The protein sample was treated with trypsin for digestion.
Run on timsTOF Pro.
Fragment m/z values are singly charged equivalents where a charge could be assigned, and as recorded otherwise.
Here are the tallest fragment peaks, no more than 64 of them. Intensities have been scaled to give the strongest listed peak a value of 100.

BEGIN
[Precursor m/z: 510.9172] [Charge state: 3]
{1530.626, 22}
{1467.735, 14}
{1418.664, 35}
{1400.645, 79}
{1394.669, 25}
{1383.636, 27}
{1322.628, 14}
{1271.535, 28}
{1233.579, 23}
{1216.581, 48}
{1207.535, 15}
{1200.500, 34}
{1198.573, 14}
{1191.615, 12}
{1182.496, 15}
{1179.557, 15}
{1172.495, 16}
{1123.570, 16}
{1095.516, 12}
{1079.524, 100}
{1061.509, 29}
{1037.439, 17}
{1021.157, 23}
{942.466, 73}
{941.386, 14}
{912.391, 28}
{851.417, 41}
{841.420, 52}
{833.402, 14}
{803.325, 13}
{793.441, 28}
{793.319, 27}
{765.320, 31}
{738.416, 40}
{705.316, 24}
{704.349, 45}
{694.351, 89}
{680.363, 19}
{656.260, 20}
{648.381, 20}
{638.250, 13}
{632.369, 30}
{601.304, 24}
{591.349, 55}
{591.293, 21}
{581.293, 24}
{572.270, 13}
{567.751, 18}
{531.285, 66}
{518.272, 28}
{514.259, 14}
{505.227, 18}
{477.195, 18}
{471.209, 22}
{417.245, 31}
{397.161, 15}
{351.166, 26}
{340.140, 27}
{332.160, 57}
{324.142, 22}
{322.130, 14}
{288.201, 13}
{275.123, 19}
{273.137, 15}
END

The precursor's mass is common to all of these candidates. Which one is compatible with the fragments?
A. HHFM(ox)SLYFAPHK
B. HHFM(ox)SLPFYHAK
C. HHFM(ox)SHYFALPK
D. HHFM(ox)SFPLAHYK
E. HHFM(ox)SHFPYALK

E; HHFM(ox)SHFPYALK. The number of matched b and y ions is 2 for A, 3 for B, 5 for C, 4 for D and 9 for E.

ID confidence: very high, 99%
Interpreted peaks:
m/z 275.123: b2
m/z 397.161: b6²⁺
m/z 505.227: b4-CH4SO
m/z 591.349: y5
m/z 638.250: b5-H2O
m/z 656.260: b5
m/z 738.416: y6
m/z 765.320: a6
m/z 793.319: b6
m/z 1037.439: b8
m/z 1182.496: b9-H2O
m/z 1200.500: b9
m/z 1207.535: b10-CH4SO
m/z 1271.535: b10